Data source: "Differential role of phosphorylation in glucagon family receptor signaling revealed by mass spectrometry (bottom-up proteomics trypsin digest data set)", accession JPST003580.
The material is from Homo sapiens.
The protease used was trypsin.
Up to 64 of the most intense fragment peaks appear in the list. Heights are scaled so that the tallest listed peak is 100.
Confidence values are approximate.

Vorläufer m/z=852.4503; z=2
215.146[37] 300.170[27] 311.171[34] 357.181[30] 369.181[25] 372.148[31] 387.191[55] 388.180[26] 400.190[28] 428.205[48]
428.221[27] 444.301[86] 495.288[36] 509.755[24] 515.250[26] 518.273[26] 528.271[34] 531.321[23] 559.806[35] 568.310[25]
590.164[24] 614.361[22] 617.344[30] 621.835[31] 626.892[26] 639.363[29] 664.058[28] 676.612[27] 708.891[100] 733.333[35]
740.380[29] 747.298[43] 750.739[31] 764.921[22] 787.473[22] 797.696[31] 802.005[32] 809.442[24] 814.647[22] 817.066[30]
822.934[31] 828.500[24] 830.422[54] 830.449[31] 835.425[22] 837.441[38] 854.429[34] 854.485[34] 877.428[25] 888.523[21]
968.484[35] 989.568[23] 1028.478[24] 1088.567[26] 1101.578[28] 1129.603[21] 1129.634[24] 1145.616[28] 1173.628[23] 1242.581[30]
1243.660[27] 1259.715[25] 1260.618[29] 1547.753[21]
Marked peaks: 369.181: b4-H2O, 387.191: b4, 444.301: y3, 495.288: y8 2+, 515.250: b6, 559.806: y9 2+, 621.835: y11-H2O 2+, 708.891: y13 2+, 787.473: y6, 888.523: y7, 989.568: y8, 1101.578: y9-NH3, 1242.581: b13-H2O, 1243.660: y11-NH3
First choice: SAEVGAAETTLTELRR [99%]
Mods: none
Formula: C70H122N22O27
Monoisotopic mass: 1702.8850 Da
Precursor mass error: +0.6 ppm
From protein: Keratin, type I cytoskeletal 18 (KRT18, P05783)
Position in protein: 286-301
Measured neutral mass: 1702.886 Da